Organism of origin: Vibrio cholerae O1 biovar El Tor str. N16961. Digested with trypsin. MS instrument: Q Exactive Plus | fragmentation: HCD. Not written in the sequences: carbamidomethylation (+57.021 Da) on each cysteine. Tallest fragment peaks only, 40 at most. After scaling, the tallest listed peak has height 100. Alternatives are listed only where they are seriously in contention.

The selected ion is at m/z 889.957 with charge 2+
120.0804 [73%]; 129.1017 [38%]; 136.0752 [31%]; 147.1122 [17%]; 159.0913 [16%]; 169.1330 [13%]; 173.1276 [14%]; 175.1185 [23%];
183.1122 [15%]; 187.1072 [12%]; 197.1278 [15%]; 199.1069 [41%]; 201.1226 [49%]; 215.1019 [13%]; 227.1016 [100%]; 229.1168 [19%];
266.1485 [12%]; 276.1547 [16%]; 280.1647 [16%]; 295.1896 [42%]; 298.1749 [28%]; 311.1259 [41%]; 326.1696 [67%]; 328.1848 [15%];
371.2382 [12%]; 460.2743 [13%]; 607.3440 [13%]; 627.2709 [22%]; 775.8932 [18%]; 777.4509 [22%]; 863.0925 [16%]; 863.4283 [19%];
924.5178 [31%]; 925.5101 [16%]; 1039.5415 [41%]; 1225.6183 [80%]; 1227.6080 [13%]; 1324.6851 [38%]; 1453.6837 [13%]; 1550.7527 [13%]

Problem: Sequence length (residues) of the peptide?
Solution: Length: 15 residues.

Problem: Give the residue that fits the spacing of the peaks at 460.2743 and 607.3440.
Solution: Peak-to-peak difference 147.0697; matches phenylalanine (F), residue mass 147.0684.

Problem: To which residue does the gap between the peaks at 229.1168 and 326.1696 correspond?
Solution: The residue matching the gap of 97.0528 is proline (P), residue mass 97.0528.

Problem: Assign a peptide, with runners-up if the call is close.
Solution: EVPEVWDFGLFAIEK [0.99]

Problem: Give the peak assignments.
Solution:
y1 +K	147.1122
y2 +E	276.1547
y4 +AI	460.2743
y5 +F	607.3440
y7 +GL	777.4509
y8 +F	924.5178
y9 +D	1039.5415
y10 +W	1225.6183
y11 +V	1324.6851
y13++ +PE	775.8932
b2 +EV	229.1168
b3 +P	326.1696
y1-H2O	129.1017
a2	201.1226
a3	298.1749
int. VP-CO	169.1330
int. VP	197.1278
int. PE-CO	199.1069
int. PE	227.1016
int. PEVWD	627.2709
F immonium	120.0804
W immonium	159.0913

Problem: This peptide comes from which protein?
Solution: PTS system, trehalose-specific IIBC component (VC_0910, Q9KTJ2), residues 214 to 228.

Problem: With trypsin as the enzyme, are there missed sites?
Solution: Missed sites: 0.

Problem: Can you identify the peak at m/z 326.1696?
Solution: It is b3 at m/z 326.1696: the first 3 residues (EVP), charge 1+.

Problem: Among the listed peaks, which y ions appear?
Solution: y1, y2, y4, y5, y7, y8, y9, y10, y11 and y13.